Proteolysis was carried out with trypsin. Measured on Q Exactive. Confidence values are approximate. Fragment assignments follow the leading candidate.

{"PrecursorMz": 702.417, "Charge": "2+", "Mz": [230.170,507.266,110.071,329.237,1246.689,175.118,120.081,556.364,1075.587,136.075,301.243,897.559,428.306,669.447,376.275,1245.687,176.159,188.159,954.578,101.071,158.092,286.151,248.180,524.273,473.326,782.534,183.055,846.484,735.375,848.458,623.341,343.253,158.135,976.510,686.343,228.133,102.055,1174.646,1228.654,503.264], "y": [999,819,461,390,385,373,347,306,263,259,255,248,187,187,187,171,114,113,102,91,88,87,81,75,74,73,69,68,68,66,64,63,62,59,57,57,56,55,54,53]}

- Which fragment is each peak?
  y(1) +R: 175.118
y(4) +GFQ: 507.266
y(6) +LD: 735.375
y(7) +I: 848.458
y(8) +Q: 976.510
y(9) +V: 1075.587
b(1) +[+229.1629]-V: 329.237
b(2) +V: 428.306
b(3) +Q: 556.364
b(4) +I: 669.447
b(5) +L: 782.534
b(6) +D: 897.559
b(7) +G: 954.578
y(1)-NH3: 158.092
y(2)-NH3: 286.151
a(1): 301.243
VQ internal: 228.133
Q immonium: 101.071
F immonium: 120.081
whole tag: 230.170

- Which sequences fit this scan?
  [+229.1629]-VVQILDGFQR
Estimated probability: 0.99
Could also be: none in contention

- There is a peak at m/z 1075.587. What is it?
  The peak at m/z 1075.587 is the ion y(9), which here means the last 9 residues (VQILDGFQR), charge 1+.

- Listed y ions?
  y1, y4, y6, y7, y8 and y9.

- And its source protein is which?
  Multiple PDZ domain protein (NEMVEDRAFT_v1g216282, A7SRG3), residues 10 to 19.